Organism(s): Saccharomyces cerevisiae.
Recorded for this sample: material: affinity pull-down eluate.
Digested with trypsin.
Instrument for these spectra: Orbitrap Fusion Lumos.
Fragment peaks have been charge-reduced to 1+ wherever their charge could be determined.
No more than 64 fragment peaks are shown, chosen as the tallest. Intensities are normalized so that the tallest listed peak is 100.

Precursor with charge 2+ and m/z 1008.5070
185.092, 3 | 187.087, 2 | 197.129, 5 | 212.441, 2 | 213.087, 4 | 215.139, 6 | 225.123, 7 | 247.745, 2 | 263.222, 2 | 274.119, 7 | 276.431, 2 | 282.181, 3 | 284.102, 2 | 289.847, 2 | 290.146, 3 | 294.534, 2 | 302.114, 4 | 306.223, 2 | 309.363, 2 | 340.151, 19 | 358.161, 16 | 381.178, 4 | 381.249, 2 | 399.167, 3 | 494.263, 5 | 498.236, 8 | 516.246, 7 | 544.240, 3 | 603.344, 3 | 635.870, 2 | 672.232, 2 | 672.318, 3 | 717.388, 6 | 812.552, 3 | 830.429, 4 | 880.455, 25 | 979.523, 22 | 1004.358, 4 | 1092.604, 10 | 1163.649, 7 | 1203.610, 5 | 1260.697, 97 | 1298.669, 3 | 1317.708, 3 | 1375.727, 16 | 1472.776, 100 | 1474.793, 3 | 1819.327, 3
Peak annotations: y2 +DR = 290.146, y5 +TIV = 603.344, y6 +N = 717.388, y7 +Y = 880.455, y8 +V = 979.523, y9 +L = 1092.604, y10 +A = 1163.649, y11 +P = 1260.697, y12 +D = 1375.727, y13 +P = 1472.776, b3 +ELD = 358.161, b4 +W = 544.240, b2-H2O = 225.123, b3-H2O = 340.151, a2 = 215.139, a4 = 516.246, PD-CO internal = 185.092, PD internal = 213.087, DW-CO internal = 274.119, PAL internal = 282.181, DW internal = 302.114, PDPA internal = 381.178, PALV internal = 381.249, DWP internal = 399.167, PDPAL internal = 494.263
Ranked matches:
1. ELDWPDPALVYNTIVDR - 0.99
Mods: none
Cleavages seen: 11 of 16
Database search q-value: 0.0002
Species: Saccharomyces cerevisiae
Neutral mass: 2014.999 Da
Order not shown by the fragments: E1-D3, T13-V15, D16-R17